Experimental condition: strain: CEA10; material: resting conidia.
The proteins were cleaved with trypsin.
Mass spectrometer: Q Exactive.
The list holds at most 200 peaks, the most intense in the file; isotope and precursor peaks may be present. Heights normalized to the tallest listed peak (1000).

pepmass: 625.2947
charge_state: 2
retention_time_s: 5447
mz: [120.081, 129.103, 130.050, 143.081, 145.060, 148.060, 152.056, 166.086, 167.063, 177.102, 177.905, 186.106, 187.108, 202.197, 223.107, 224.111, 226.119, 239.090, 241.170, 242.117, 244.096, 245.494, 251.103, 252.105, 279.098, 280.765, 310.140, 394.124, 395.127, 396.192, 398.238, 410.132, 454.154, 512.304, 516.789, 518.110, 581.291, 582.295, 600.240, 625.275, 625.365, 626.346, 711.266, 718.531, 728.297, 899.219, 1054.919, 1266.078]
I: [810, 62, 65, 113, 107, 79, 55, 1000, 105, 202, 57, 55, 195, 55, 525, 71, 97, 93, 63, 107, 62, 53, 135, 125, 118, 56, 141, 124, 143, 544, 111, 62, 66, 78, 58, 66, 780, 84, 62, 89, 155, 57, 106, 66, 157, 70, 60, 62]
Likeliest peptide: AANDGGNQIVSGF [0.99]
Mods: none
Chemical formula: C52H80N16O20
Precursor neutral mass: 1248.575 Da
Order not fixed by the main ion series: N3-N7, I9-V10
Peak labels: 166.086 is y1 +F; 223.107 is y2 +G; 310.140 is y3 +S; 143.081 is b2 +AA; 600.240 is b7; 728.297 is b8 +Q; 711.266 is b8-NH3; 145.060 is SG internal; 187.108 is VS internal; 120.081 is imm. F; 224.111 is y2 M+1